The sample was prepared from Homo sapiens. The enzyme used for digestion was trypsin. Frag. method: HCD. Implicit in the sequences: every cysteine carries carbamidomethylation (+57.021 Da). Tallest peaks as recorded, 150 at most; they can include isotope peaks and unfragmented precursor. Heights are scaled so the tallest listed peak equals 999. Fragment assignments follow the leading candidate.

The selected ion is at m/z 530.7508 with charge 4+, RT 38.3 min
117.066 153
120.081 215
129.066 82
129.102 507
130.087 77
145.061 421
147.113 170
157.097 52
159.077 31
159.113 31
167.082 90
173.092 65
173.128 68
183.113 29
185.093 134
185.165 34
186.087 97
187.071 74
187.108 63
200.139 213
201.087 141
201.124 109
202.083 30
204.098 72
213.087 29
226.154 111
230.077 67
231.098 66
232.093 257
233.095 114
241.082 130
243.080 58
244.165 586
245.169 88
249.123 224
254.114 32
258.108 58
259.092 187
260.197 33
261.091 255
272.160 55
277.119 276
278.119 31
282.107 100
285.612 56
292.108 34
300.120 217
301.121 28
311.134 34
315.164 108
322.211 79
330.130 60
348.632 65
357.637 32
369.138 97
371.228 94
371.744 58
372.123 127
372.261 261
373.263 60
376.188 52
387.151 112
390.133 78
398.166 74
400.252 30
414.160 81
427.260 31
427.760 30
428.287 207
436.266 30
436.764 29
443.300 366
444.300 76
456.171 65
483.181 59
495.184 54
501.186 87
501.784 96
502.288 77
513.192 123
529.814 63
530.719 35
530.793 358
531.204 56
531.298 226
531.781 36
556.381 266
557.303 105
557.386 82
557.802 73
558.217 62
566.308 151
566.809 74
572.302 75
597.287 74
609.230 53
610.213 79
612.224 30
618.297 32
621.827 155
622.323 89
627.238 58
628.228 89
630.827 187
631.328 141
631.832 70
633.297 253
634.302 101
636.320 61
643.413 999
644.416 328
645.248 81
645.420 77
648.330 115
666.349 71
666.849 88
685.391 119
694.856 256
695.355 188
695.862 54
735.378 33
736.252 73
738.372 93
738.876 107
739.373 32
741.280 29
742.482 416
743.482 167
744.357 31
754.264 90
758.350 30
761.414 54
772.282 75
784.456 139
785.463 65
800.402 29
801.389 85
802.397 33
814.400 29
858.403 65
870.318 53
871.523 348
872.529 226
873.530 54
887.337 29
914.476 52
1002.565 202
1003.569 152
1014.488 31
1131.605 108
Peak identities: y1 +K = 147.113, y2 +P = 244.165, y3 +K = 372.261, y4 +A = 443.300, y5 +L = 556.381, y6 +S = 643.413, y6^2 = 322.211, y7 +V = 742.482, y7^2 = 371.744, y8 +E = 871.523, y8^2 = 436.266, y9 +M = 1002.565, y9^2 = 501.784, y10 +E = 1131.605, y10^2 = 566.308, y11^2 +E = 630.827, y12^2 +A = 666.349, y13^2 +G = 694.856, y14^2 +S = 738.372, b2 +SG = 145.061, b3 +S = 232.093, b7 = 645.248, y1-H2O = 129.102, y1-NH3 = 130.087, y2-H2O = 226.154, y8-H2O^2 = 427.260, y10-H2O^2 = 557.303, y11-H2O^2 = 621.827, b4-H2O = 311.134, b5-H2O = 398.166, b6-H2O = 513.192, b7-H2O = 627.238, b9-NH3 = 772.282, a2 = 117.066, a3 = 204.098, GA internal = 129.066, SP-CO internal = 157.097, VS-CO internal = 159.113, SP-H2O internal = 167.082, AE-CO internal = 173.092, SL-CO internal = 173.128, SL-H2O internal = 183.113, SP internal = 185.093, VS internal = 187.108, AK internal = 200.139, AE internal = 201.087, SL internal = 201.124, NS internal = 202.083, DN internal = 230.077, EE-CO internal = 231.098, EM-CO internal = 233.095, EE-H2O internal = 241.082, EM-H2O internal = 243.080, GAE internal = 258.108, EE internal = 259.092, EM internal = 261.091, SLA internal = 272.160, PSD-H2O internal = 282.107, PSD internal = 300.120, AEE internal = 330.130, VSLA internal = 371.228, EEM-H2O internal = 372.123, SPSD internal = 387.151, EEM internal = 390.133, SLAK internal = 400.252, PSDN internal = 414.160, PSDNSG internal = 558.217, y2+i = 245.169, PSD internal+i = 301.121, y3+i = 373.263, y8-H2O^2+i = 427.760, y8^2+i = 436.764, y4+i = 444.300, y9^2+i = 502.288, y5+i = 557.386, y10-H2O^2+i = 557.802, y10^2+i = 566.809, y11^2+i = 631.328, y11^2+2i = 631.832, y6+i = 644.416, y6+2i = 645.420, y12^2+i = 666.849, y13^2+i = 695.355, y13^2+2i = 695.862, y14^2+i = 738.876, y14^2+2i = 739.373, y7+i = 743.482, y8+i = 872.529, y8+2i = 873.530, y9+i = 1003.569
Peptide call: SGSPSDNSGAEEMEVSLAKPK (prob. 0.99)
Modifications: none
Molecular formula: C86H142N24O36S
Precursor error: +0.1 ppm
Bond coverage: 16 of 20
Organism: Homo sapiens
Neutral mass: 2118.974 Da